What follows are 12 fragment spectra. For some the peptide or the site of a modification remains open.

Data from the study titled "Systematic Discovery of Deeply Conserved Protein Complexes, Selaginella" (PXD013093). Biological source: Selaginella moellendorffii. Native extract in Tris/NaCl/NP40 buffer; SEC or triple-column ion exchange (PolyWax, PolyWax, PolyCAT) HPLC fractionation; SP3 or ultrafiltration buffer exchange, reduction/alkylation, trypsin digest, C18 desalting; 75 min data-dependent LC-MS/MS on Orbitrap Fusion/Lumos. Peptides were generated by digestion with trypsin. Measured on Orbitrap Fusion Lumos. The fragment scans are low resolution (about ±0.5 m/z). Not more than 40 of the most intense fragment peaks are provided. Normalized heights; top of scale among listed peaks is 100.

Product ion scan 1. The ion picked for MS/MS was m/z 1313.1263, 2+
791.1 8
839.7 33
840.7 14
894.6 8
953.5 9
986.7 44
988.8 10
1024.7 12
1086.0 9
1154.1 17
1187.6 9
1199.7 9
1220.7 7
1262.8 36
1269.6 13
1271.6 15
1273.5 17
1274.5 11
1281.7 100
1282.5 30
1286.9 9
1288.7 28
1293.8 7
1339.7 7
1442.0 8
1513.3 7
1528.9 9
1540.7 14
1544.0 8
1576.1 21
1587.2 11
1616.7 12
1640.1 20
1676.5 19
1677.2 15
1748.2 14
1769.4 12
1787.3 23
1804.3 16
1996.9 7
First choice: none found

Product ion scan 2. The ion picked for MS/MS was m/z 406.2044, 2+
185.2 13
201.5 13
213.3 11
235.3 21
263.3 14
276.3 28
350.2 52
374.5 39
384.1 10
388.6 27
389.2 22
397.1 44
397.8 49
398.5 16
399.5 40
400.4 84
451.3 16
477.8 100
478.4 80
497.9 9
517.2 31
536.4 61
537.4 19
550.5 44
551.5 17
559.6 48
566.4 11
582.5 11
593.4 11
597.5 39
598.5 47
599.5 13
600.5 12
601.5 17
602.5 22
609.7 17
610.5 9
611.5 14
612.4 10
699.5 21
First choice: unknown

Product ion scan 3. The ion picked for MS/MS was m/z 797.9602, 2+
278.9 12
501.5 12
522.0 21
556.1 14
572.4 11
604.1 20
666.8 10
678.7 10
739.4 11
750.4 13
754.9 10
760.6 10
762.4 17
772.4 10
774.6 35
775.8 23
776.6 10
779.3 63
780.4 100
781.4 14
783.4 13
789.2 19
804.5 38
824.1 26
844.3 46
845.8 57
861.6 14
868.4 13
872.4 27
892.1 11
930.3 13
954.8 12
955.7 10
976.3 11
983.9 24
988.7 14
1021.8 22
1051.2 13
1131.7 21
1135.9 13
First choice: no reliable match

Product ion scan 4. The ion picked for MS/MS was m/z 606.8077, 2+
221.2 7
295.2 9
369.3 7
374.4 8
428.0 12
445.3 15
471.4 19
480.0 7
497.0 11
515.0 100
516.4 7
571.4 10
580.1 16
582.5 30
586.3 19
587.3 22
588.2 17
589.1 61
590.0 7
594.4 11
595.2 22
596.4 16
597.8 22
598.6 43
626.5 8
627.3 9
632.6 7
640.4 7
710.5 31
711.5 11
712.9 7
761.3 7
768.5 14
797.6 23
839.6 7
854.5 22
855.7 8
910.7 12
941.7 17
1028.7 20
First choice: unknown

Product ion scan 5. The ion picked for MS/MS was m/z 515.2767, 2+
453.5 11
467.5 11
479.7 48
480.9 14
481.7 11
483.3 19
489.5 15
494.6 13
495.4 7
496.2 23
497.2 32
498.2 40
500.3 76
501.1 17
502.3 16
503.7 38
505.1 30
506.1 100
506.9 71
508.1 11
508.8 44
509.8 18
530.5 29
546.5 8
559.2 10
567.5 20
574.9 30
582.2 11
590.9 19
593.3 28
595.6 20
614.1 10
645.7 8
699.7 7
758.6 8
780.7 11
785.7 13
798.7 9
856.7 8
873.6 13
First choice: RDLDQVAGR - 50%
Ions assigned: 483.3 [b4-NH3]; 500.3 [b4]; 501.1 [b4 M+1]; 506.1 [prec-H2O^2]; 530.5 [y5]; 645.7 [y6]; 699.7 [a6]; 758.6 [y7]; 798.7 [b7]; 873.6 [y8]

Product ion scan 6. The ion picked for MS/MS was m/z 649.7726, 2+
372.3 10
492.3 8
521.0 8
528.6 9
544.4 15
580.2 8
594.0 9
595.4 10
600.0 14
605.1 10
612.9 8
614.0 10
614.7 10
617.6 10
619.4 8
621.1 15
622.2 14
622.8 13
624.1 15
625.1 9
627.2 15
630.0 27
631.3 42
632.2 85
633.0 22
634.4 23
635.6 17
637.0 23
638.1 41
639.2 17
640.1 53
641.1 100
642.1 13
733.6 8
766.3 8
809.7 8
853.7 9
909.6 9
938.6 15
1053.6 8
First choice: EEMSNSESVMR - 55%
Ions assigned: 372.3 [b3-H2O]; 492.3 [y4]; 521.0 [y9^2]; 621.1 [y5]; 641.1 [prec-H2O^2]; 909.6 [y8]

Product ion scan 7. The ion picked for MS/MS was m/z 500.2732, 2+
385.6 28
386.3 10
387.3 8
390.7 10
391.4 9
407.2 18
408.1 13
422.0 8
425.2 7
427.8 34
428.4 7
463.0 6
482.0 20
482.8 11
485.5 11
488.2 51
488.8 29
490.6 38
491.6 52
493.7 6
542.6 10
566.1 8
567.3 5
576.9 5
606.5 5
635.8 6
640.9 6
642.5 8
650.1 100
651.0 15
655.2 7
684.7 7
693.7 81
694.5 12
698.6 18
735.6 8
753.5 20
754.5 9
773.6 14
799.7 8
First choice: none found

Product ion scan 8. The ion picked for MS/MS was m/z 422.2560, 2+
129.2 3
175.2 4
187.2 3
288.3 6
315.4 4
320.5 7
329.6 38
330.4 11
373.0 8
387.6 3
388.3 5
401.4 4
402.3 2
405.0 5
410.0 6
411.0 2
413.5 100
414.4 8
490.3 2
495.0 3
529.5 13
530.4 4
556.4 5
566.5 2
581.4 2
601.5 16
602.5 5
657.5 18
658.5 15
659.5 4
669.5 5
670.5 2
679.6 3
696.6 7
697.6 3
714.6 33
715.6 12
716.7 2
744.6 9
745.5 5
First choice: VSQQLLR - 90%
Modifications: none | Mass error: +0.1 ppm
Ions assigned: 175.2 [y1]; 187.2 [b2]; 288.3 [y2]; 315.4 [b3]; 329.6 [y5^2]; 373.0 [y6^2]; 401.4 [y3]; 413.5 [prec-H2O^2]; 529.5 [y4]; 530.4 [y4 M+1]; 556.4 [b5]; 657.5 [y5]; 669.5 [b6]; 670.5 [b6 M+1]; 744.6 [y6]; 745.5 [y6 M+1]

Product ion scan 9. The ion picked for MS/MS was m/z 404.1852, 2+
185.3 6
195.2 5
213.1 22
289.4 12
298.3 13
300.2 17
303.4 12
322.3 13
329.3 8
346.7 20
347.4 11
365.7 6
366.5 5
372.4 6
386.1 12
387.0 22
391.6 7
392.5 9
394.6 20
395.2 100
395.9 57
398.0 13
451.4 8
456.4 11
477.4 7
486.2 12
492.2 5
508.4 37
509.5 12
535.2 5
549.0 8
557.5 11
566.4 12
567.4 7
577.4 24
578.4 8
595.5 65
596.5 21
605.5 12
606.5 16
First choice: DPSGEFR - 85%
Modifications: none | Mass error: -0.0 ppm | Source protein: Outer envelope pore protein 37, chloroplastic (SELMODRAFT_145368, D8RAN9) | Taxon: Selaginella moellendorffii
Ions assigned: 185.3 [a2]; 195.2 [b2-H2O]; 213.1 [b2]; 298.3 [y5^2]; 300.2 [b3]; 322.3 [y2]; 395.2 [prec-H2O^2]; 451.4 [y3]; 486.2 [b5]; 508.4 [y4]; 509.5 [y4 M+1]; 595.5 [y5]; 596.5 [y5 M+1]

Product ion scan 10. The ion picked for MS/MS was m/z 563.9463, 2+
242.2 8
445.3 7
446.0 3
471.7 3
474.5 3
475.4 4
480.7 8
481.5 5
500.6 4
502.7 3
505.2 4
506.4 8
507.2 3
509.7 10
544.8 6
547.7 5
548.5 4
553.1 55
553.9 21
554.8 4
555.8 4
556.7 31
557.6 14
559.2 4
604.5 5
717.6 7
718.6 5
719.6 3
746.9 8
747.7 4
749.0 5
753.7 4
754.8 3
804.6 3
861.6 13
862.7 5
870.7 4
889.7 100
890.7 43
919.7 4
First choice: no confident match

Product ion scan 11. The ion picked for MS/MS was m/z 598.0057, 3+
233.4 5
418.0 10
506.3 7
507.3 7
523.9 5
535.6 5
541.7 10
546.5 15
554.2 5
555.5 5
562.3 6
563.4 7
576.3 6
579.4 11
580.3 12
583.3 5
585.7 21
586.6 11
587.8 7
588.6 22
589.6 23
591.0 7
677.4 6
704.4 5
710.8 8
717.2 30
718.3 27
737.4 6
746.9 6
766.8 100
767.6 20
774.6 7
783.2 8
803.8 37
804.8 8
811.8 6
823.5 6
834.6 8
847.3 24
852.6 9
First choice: FLVDLLEKPSSFQLR - 70%
Ions assigned: 418.0 [y7^2]; 546.5 [y9^2]; 563.4 [y4]; 717.2 [y12^2]; 737.4 [y6]; 766.8 [y13^2]; 834.6 [y7]

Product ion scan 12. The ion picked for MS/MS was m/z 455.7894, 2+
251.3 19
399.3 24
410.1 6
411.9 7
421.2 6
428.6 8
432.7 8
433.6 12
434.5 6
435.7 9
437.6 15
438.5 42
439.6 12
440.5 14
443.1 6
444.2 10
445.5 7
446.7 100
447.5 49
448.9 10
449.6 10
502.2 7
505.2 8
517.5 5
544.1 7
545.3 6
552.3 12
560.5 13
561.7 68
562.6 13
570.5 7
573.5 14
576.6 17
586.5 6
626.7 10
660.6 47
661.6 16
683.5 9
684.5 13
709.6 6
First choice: LHSLLSLK - 40%
Ions assigned: 251.3 [b2]; 399.3 [y7^2]; 446.7 [prec-H2O^2]; 573.5 [y5]; 660.6 [y6]; 661.6 [y6 M+1]